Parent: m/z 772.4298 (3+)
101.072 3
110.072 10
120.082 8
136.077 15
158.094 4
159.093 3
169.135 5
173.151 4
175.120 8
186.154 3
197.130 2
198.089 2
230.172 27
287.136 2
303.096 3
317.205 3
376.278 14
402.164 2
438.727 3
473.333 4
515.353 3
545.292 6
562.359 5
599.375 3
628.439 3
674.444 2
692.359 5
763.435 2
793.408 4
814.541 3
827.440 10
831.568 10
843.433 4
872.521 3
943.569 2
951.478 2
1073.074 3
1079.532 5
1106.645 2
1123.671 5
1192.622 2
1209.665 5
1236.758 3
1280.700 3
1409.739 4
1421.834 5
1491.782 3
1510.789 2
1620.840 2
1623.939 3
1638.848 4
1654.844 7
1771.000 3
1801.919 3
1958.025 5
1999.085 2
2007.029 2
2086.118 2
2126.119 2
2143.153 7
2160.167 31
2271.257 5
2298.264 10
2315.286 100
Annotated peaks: 376.28 = y(1), 831.57 = y(5), 1123.67 = y(7), 1236.76 = y(8), 1421.83 = y(10), 1623.94 = y(12), 1771.00 = y(13), 1999.09 = y(15), 317.21 = b(1), 545.29 = b(3), 692.36 = b(4), 793.41 = b(5), 951.48 = b(7), 1079.53 = b(8), 1192.62 = b(9), 515.35 = y(2)-17, 628.44 = y(3)-17, 814.54 = y(5)-17, 1106.65 = y(7)-17, 2315.29 = prec, 287.14 = int(TGQ), 101.07 = imm. Q, 120.08 = imm. F, 136.08 = imm. Y, 230.17 = whole tag
Best match: (+229.16)-SNNFTTGQIYESVIRK(+229.16)
ID confidence: almost certain
Mods: a TMT 6/10/11-plex tag on the N-terminus and a TMT 6/10/11-plex tag on K16
Elemental formula: C97[13C]8H169N25[15N]2O31
Precursor error: -0.5 ppm
Backbone bonds with an ion: 10 of 15
Protein match: CTP synthase (pyrG, Q0KCE5)
Protein's organism: Cupriavidus necator
Measured neutral mass: 2314.268 Da
Stretches of unproven order: Y10-E11, S12-R15

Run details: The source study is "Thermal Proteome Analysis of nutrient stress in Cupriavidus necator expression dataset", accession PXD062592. The origin of the sample is Cupriavidus necator H16. The sample: strain: H16; material: cells. Cleavage enzyme: trypsin. Instrument of acquisition: Q Exactive. The software merged each recognised isotope cluster into one peak at charge 1.